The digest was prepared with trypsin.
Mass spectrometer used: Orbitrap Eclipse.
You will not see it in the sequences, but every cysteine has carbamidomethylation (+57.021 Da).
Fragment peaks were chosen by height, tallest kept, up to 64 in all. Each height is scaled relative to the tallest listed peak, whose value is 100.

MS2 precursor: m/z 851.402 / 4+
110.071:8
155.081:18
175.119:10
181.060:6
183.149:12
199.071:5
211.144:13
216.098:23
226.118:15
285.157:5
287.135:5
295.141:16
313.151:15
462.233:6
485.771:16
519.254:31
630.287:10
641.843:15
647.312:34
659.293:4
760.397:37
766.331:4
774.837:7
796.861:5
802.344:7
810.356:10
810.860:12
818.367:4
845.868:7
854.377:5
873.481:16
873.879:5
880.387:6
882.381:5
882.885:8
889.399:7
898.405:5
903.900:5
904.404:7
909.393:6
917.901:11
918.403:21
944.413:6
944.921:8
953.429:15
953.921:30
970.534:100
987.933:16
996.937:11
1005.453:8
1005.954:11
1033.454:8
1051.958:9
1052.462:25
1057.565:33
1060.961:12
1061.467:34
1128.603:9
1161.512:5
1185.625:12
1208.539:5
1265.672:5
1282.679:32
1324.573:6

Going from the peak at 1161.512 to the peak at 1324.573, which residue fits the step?
The distance between the peaks is 163.061, which fits the residue mass of tyrosine (Y), 163.063.

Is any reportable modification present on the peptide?
No, none to report.

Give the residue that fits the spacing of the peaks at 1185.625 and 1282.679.
Observed 97.054, residue mass 97.053, matched to proline (P).

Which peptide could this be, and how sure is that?
SQGGQQYFHGAYSHASGAASQPGASPLLQGGTER
Certainty: firm
Could also be: none close

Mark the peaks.
175.12 is y1 | 462.23 is y4 | 519.25 is y5 | 647.31 is y6 | 760.40 is y7 | 873.48 is y8 | 970.53 is y9 | 485.77 is y9++ | 1057.57 is y10 | 1128.60 is y11 | 1185.63 is y12 | 1282.68 is y13 | 641.84 is y13++ | 216.10 is b2 | 1033.45 is b9 | 1161.51 is b11 | 1324.57 is b12 | 774.84 is b14++ | 810.36 is b15++ | 882.38 is b17++ | 917.90 is b18++ | 996.94 is b20++ | 1060.96 is b21++ | 287.14 is y2-NH3 | 630.29 is y6-NH3 | 199.07 is b2-NH3 | 909.39 is b18-NH3++ | 944.41 is b19-H2O++ | 987.93 is b20-H2O++ | 1051.96 is b21-H2O++ | 1052.46 is b21-NH3++ | 1005.45 is a9 | 155.08 is int. PG | 183.15 is int. PL-CO | 211.14 is int. PL | 226.12 is int. QP | 295.14 is int. SQP-H2O | 313.15 is int. SQP | 110.07 is imm. H | 810.86 is b15++ iso1 | 882.89 is b17++ iso1 | 918.40 is b18++ iso1 | 944.92 is b19-H2O++ iso1

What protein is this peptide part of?
Uncharacterized protein (TGME49_313270, S8G2W7), residues 1258 to 1291.